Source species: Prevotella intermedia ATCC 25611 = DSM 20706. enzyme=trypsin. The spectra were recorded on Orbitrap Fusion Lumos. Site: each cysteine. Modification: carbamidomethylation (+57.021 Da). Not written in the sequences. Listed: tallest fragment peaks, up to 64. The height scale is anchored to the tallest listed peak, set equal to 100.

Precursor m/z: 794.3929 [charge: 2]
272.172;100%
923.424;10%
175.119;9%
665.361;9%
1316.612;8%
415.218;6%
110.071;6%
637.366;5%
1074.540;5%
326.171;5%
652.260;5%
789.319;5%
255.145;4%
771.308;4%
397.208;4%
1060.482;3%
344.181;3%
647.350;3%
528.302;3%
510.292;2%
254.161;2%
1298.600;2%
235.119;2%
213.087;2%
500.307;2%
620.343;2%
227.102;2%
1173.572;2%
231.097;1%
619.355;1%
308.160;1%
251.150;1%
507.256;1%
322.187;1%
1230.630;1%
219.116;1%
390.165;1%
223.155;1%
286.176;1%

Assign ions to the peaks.
175.119 [y1], 272.172 [y2], 923.424 [y7], 1060.482 [y8], 1173.572 [y9], 231.097 [b2], 344.181 [b3], 415.218 [b4], 528.302 [b5], 665.361 [b6], 1316.612 [b11], 254.161 [y2-H2O], 255.145 [y2-NH3], 213.087 [b2-H2O], 326.171 [b3-H2O], 397.208 [b4-H2O], 510.292 [b5-H2O], 647.350 [b6-H2O], 1298.600 [b11-H2O], 500.307 [a5], 637.366 [a6], 223.155 [LH-CO internal], 227.102 [PE internal], 235.119 [HP internal], 251.150 [LH internal], 286.176 [TLA internal], 322.187 [ALH internal], 390.165 [PEY internal], 652.260 [PEYFD internal], 110.071 [imm(H)]

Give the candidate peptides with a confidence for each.
ETLALHPEYFDPR [99%]

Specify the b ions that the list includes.
b2, b3, b4, b5, b6 and b11.

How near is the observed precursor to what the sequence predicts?
The computed m/z is 794.3937; the error is therefore -1.0 ppm.